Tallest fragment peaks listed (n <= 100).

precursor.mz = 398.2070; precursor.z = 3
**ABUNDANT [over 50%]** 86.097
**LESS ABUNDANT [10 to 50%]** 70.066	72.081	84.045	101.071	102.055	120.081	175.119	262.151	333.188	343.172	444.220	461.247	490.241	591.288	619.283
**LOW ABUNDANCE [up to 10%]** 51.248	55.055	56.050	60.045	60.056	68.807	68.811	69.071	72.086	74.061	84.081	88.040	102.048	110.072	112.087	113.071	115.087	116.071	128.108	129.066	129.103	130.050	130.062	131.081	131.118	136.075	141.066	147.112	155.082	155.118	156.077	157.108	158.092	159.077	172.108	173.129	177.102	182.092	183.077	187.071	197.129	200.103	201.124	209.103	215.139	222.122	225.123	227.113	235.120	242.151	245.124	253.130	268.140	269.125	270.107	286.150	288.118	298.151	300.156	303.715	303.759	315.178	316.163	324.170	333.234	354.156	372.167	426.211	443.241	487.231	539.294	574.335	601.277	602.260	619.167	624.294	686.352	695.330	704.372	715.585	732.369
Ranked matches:
1. REGFELQASR [99%]
Modified residues: none
Calculated monoisotopic mass: 1191.5996 Da
Precursor mass error: -0.4 ppm
Intensity explained: 72%
Source protein: Large ribosomal subunit assembly factor BipA (bipA, A0A3F3H0F6)
Location: 382-391
Organism: Fructobacillus tropaeoli
Identified fragments: 175.119 [y1]; 262.151 [y2]; 333.188 [y3]; 461.247 [y4]; 574.335 [y5]; 286.150 [b2]; 343.172 [b3]; 490.241 [b4]; 619.283 [b5]; 732.369 [b6]; 157.108 [y1-18]; 158.092 [y1-17]; 245.124 [y2-17]; 316.163 [y3-17]; 443.241 [y4-18]; 444.220 [y4-17]; 222.122 [y4-18^2]; 686.352 [y6-17]; 268.140 [b2-18]; 269.125 [b2-17]; 601.277 [b5-18]; 602.260 [b5-17]; 315.178 [a3]; 591.288 [a5]; 704.372 [a6]; 131.081 [internal AS-28]; 141.066 [internal AS-18]; 159.077 [internal AS]; 172.108 [internal QA-28]; 187.071 [internal EG]; 200.103 [internal QA]; 242.151 [internal LQ]; 60.045 [S immonium]; 84.045 [E-18 immonium]; 86.097 [L/I immonium]; 101.071 [Q immonium]; 102.055 [E immonium]; 112.087 [R-17 immonium]; 120.081 [F immonium]

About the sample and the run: The material is from Fructobacillus tropaeoli. Recorded for this sample: strain: CRL 2034; material: cell-free extract; medium: MRSf; time: 24 h growth; extract: size-exclusion chromatography selenium peak fraction, trypsin digest. The sample was digested using trypsin. Peptides were fragmented with HCD and the spectra were recorded on Q Exactive HF.